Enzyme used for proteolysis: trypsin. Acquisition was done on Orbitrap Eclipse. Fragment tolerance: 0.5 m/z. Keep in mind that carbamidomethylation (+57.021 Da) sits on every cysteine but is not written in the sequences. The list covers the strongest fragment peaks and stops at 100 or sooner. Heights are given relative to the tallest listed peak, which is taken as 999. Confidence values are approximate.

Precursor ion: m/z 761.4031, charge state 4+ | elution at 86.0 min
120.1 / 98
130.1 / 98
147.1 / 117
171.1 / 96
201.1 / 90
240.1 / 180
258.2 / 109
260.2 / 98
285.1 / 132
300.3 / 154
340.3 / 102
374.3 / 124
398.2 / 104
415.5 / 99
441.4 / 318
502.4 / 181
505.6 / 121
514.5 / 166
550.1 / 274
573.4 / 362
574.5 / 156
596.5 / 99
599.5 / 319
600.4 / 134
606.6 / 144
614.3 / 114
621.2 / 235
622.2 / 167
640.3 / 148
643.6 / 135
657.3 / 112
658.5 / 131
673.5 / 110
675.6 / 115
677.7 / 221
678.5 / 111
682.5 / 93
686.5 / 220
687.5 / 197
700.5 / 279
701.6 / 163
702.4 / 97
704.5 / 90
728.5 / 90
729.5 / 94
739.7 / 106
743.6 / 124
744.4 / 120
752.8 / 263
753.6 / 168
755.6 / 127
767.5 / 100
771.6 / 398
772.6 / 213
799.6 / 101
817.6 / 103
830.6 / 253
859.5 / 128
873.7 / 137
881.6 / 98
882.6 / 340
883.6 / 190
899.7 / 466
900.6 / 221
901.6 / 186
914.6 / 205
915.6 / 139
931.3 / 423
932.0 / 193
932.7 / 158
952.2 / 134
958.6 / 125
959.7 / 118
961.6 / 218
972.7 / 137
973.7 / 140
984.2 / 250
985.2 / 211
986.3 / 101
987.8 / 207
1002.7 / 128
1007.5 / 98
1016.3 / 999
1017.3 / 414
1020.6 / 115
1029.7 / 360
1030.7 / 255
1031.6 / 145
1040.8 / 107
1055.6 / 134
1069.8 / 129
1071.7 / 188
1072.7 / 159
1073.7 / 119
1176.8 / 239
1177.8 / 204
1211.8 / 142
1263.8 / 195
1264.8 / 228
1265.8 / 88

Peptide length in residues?
Its length is 27 residues.

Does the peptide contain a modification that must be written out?
Yes, namely oxidation on M1 and oxidation on M6.

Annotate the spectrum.
y1 +K (147.1); y2 +L (260.2); y4 +LE (502.4); y5 +P (599.5); y6 +T (700.5); y7 +A (771.6); y8 +Q (899.7); y10 +GI (1069.8); y18(2+) (972.7); b2 +M(ox)H (285.1); b3 +I (398.2); b5 +TD (614.3); b8 +M(ox)KL (1002.7); b13(2+) (752.8); b15(2+) +LE (873.7); b16(2+) +D (931.3); b17(2+) +L (987.8); b18(2+) +G (1016.3); y6-H2O (682.5); y8-H2O (881.6); a1 (120.1); y24(3+) or y8-NH3 (882.6); y5 iso1 (600.4); y6 iso1 (701.6); y7 iso1 (772.6); y8 iso1 (900.6)

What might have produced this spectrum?
M(ox)HITDM(ox)KLPHLPGLEDLGIQATPLELK
Confidence: firm

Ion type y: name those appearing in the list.
y1, y2, y4, y5, y6, y7, y8, y10 and y18.